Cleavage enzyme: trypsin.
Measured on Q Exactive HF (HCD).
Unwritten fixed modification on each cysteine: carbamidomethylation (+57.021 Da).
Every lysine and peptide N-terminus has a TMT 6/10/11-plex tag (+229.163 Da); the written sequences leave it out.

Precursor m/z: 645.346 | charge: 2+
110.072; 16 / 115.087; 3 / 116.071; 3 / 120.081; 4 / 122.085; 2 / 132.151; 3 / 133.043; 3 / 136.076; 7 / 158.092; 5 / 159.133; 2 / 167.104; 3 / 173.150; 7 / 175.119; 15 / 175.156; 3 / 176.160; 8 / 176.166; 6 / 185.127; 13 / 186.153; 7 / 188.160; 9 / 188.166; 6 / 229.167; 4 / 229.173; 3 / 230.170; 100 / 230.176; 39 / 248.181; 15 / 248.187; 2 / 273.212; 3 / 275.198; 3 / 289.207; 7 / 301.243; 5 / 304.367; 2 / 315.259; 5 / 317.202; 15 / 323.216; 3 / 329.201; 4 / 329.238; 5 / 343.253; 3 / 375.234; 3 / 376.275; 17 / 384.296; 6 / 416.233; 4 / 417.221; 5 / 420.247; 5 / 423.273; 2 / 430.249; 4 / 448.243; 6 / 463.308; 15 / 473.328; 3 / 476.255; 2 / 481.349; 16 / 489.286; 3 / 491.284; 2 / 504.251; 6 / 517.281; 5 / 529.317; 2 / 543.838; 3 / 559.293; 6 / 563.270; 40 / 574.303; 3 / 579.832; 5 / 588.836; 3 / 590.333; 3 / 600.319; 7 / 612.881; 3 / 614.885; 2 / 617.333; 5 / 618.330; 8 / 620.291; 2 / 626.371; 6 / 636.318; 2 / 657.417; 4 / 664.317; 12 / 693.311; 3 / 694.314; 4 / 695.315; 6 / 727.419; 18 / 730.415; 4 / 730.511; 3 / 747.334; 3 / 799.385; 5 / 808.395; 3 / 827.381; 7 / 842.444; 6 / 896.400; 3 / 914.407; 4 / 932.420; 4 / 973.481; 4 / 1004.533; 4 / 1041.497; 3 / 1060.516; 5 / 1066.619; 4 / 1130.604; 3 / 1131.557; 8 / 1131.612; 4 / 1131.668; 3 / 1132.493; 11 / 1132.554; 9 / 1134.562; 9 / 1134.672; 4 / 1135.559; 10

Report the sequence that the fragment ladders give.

Given a precursor m/z of 645.346 and a charge of 2+, the neutral mass equals 1288.677 Da.

The y ladder begins at 19.018 (water plus a proton) and is read from the C-terminus:
y1 376.275: +357.257 = K(+229.16)
y2 463.308: +87.033 = S
y3 626.371: +163.063 = Y
y4 727.419: +101.048 = T
y5 842.444: +115.025 = D
y6 973.481: +131.037 = M
Spacing between the final y ion and MH+: 316.20 = S with the terminal +229.16

Stepping through the b ions from the N-terminus, beginning from a proton (1.007):
b1 317.202: +316.195 = S with the terminal +229.16
b2 448.243: +131.041 = M
b3 563.270: +115.027 = D
b4 664.317: +101.047 = T
b5 827.381: +163.064 = Y
b6 914.407: +87.026 = S
Remaining mass between the last b ion and MH+ - H2O: 357.27 = K(+229.16)

The peptide in the match is SMDTYSK, at 1288.674 Da by calculation.

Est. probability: 0.99
Marked peaks:
136.076	Imm-Y
230.170	intact tag
289.207	a1
317.202	b1
376.275	y1
420.247	a2
448.243	b2
463.308	y2
563.270	b3
626.371	y3
636.318	a4
664.317	b4
727.419	y4
799.385	a5
827.381	b5
842.444	y5
896.400	b6-H2O
914.407	b6
973.481	y6